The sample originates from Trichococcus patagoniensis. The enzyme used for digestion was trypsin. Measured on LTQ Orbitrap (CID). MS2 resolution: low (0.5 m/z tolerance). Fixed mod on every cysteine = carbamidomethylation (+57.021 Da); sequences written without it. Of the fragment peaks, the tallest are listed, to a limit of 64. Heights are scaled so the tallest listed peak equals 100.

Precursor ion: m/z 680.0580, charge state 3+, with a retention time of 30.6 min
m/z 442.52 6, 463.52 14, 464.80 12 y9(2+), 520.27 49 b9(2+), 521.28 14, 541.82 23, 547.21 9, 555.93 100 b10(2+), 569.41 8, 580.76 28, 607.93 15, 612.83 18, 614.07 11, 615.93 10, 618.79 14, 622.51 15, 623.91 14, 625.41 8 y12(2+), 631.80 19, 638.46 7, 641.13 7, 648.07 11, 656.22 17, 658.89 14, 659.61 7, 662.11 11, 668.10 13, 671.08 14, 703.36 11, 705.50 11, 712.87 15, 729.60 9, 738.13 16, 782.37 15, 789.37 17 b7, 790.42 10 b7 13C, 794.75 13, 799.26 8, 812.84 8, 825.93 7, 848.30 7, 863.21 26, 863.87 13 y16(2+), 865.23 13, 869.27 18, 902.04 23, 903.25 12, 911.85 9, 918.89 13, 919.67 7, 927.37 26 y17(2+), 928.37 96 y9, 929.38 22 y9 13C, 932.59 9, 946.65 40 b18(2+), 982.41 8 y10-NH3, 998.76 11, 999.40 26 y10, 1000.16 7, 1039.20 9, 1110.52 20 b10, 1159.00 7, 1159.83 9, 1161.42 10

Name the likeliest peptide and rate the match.
* ALQHLLLLHAPAEKAGEVQ	0.99

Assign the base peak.
m/z 555.93 = b10(2+); the first 10 residues (ALQHLLLLHA), charge 2+.